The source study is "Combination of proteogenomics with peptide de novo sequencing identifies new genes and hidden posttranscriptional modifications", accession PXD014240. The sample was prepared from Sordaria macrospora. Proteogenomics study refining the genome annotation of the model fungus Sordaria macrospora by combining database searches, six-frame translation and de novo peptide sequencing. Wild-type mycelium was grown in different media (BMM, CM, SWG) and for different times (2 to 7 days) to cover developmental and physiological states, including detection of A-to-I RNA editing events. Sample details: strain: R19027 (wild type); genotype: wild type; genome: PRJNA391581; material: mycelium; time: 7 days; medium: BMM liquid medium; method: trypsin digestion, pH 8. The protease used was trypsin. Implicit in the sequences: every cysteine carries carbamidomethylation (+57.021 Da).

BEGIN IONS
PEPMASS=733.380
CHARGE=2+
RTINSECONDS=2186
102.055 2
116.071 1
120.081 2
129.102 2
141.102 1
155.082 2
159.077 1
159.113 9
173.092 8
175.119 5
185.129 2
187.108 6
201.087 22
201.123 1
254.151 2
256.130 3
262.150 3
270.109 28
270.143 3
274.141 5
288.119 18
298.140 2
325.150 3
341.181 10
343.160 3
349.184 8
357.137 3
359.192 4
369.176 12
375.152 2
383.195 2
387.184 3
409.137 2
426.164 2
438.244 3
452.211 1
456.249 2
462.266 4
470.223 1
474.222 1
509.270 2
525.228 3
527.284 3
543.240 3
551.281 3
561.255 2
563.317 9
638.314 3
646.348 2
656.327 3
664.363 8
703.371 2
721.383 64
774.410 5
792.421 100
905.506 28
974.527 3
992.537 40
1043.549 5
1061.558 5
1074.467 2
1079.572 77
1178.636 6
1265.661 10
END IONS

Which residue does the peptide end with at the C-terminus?
That is arginine (R).

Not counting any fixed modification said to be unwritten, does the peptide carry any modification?
Modifications to report: none.

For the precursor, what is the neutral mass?
It comes to 1464.745 Da, via (m/z − 1.00728) × 2.

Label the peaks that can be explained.
102.06	imm(E)
159.08	int GT
159.11	int SV-CO
173.09	a2
175.12	y1
185.13	int IA
187.11	int SV
201.09	b2
201.12	int SI
256.13	int SVS-H2O
262.15	y2
270.11	b3-H2O
274.14	int SVS
288.12	b3
349.18	y3
359.19	a4
369.18	b4-H2O
387.18	b4
462.27	y4
474.22	b5
543.24	b6-H2O
561.26	b6
563.32	y5
646.35	y6-H2O
656.33	b7-H2O
664.36	y6
703.37	y7-H2O
721.38	y7
774.41	y8-H2O
792.42	y8
905.51	y9
974.53	y10-H2O
992.54	y10
1061.56	y11-H2O
1079.57	y11
1178.64	y12
1265.66	y13

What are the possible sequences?
AESVSSIAGTTISSR (0.99)

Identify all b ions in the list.
b2, b3, b4, b5 and b6.

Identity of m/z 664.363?
The identity of the m/z 664.363 peak is y6: the last 6 residues (TTISSR), charge 1+.

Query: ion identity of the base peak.
The m/z 792.421 peak is y8, meaning the last 8 residues (AGTTISSR), charge 1+.